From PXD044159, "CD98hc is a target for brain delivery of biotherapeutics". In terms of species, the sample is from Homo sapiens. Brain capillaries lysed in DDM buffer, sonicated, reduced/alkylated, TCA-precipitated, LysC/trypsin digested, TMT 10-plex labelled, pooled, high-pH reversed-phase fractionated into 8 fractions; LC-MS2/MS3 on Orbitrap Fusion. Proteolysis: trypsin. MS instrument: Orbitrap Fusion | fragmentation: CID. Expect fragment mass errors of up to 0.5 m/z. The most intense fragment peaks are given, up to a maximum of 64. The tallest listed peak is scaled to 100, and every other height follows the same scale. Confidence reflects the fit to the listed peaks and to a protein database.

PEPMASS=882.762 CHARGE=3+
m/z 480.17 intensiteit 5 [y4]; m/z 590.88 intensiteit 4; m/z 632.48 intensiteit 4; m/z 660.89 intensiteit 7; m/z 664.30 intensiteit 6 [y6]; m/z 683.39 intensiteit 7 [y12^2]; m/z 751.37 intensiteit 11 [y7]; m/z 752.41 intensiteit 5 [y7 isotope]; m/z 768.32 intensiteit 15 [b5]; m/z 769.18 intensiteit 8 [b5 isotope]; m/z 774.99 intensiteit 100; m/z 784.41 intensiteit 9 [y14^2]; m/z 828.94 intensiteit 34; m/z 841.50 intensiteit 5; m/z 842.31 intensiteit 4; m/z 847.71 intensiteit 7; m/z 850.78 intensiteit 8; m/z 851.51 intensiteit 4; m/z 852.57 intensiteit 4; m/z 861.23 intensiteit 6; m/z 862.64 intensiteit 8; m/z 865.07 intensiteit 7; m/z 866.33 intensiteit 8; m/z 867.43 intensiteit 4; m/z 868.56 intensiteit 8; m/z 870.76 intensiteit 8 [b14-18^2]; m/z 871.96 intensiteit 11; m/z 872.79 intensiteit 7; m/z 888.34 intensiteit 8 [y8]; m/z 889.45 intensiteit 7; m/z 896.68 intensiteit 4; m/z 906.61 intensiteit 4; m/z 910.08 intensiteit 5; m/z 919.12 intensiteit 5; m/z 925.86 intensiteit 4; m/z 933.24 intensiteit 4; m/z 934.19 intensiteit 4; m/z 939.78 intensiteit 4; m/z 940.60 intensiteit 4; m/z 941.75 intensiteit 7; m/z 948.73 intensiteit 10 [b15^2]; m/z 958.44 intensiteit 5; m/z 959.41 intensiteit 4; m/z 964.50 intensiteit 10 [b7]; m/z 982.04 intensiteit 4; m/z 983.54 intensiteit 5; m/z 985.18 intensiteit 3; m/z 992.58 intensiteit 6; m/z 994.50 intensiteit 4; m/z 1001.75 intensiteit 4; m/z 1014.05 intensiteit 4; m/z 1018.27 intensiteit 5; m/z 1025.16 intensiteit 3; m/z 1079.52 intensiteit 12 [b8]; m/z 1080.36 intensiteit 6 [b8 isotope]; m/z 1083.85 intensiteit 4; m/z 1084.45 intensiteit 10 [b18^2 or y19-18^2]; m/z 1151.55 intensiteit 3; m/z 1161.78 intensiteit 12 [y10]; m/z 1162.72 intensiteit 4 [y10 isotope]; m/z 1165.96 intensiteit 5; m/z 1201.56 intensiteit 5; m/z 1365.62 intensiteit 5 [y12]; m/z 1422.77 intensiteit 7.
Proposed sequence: (+229.16)-GSSC(+57.02)FPVDTTGFC(+57.02)LHSAIYAAR
Certainty: 99%
Runners-up: none
Elemental formula: C113[13C]4H177N30[15N]O35S2 | Calculated monoisotopic mass: 2645.2569 Da | Explained intensity: 29% | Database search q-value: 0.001 | From protein: Beta-adducin (ADD2, P35612)